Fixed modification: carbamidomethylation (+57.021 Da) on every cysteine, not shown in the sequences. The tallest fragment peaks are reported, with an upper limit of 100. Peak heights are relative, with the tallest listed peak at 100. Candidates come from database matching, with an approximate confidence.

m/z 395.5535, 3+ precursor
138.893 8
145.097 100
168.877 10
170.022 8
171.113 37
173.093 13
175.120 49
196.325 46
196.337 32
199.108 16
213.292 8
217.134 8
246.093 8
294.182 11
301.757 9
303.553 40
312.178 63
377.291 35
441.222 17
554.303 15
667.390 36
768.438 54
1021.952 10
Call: TAFPTLLEHR [99%]
Modifications: none | Molecular formula: C54H85N15O15 | Monoisotopic mass: 1183.6350 Da | Error: +3.1 ppm | Matched intensity: 63% | Cleavages seen: 7 of 9 | Source protein: Carboxypeptidase Z (CPZ, A0A9L0SDZ5) | Residues: 59-68 | Residues the ladder does not order: T1-A2, F3-P4
Assignments: 145.097 -> a2 | 171.113 -> internal-PT-CO | 173.093 -> b2 | 175.120 -> y1 | 199.108 -> internal-PT | 312.178 -> y2 | 441.222 -> y3 | 554.303 -> y4 | 667.390 -> y5 | 768.438 -> y6

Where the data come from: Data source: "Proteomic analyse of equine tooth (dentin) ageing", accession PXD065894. Taxonomy: Equus caballus. Sample conditions: material: dentin. The proteins were cleaved with trypsin. Instrument used: Q Exactive HF.